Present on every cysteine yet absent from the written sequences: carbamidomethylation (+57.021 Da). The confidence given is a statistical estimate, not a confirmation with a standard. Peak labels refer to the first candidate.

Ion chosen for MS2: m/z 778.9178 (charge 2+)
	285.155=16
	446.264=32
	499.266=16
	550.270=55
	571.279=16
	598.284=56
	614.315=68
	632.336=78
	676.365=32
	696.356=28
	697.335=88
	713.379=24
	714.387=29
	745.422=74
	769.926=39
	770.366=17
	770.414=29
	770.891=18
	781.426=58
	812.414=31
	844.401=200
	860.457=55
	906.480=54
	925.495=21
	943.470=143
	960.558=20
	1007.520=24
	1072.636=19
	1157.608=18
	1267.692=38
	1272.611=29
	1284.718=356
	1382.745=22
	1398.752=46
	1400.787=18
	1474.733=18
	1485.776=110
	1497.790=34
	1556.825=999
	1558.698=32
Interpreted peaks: 446.264: y4, 632.336: y5, 745.422: y6, 1072.636: y8, 1284.718: y10, 1398.752: y11, 1485.776: y12, 598.284: b6, 812.414: b7, 925.495: b8, 1267.692: y10-NH3, 770.414: p-NH3++, 1556.825: p
Assignment: ASNPDLK(hib)LWEIGK
Certainty: 90%
Modifications: hydroxyisobutyrylation on K7
Elemental formula: C71H113N17O22
Explained intensity: 62%
Bonds covered: 8 of 12
Protein: SWI/SNF-related matrix-associated actin-dependent regulator of chromatin subfamily E member 1 (Smarce1, O54941)
Order taken from the database: P4-D5, E10-K13

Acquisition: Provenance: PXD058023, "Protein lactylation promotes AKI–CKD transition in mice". Sample origin: Mus musculus. Sample conditions: material: kidney. Proteins were subjected to digestion with trypsin. Measurements were performed with timsTOF Pro as the instrument. Fragment m/z values are singly charged equivalents where a charge could be assigned, and as recorded otherwise.